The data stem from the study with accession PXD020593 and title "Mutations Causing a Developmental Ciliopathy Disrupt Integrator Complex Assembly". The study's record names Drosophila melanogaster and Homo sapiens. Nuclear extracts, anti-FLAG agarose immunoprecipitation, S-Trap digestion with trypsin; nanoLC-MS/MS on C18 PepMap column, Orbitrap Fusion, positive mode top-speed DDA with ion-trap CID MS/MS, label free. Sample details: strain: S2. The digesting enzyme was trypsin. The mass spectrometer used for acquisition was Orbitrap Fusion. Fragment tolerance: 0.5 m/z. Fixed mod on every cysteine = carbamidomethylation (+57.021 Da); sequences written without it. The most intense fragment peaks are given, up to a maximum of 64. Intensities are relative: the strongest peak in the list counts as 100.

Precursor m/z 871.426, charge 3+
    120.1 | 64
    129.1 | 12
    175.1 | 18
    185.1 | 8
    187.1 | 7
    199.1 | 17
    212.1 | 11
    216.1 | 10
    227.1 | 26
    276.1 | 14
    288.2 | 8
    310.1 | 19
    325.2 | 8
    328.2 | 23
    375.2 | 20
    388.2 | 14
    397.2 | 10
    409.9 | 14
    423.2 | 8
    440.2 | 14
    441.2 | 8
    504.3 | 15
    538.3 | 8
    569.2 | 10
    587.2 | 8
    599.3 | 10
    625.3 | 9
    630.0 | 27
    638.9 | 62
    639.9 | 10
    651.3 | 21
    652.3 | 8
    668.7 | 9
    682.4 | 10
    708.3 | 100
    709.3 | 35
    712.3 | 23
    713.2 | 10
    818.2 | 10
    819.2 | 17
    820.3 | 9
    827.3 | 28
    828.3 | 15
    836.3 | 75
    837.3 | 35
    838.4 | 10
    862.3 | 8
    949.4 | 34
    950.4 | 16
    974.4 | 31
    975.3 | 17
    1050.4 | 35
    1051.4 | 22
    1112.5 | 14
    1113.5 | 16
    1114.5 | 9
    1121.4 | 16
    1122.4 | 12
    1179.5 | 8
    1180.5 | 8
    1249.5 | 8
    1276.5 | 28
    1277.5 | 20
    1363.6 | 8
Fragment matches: 175.1 y1+, 288.2 y2+, 375.2 y3+, 504.3 y4+, 651.3 y5+, 708.3 y6+, 836.3 y7+, 949.4 y8+, 1050.4 y9+, 1179.5 y10+, 1276.5 y11+, 638.9 y11++, 1363.6 y12+, 682.4 y12++, 1113.5 y19++, 388.2 b4+, 599.3 b6+, 712.3 b7+, 827.3 b8+, 974.4 b9+, 1121.4 b10+, 1249.5 b11+, 625.3 b11++, 668.7 b12++, 216.1 a2+, 120.1 Imm-F, 652.3 y5+ isotope, 709.3 y6+ isotope, 713.2 b7+ isotope, 828.3 b8+ isotope, 837.3 y7+ isotope, 950.4 y8+ isotope, 975.3 b9+ isotope, 1051.4 y9+ isotope, 1122.4 b10+ isotope, 1277.5 y11+ isotope
Suggested sequence: KDGSPNIDFFQSPETLQGFESIR - 99%
Backbone bonds with an ion: 18 of 22
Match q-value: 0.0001
Stretches of unproven order: K1-S4, P5-N6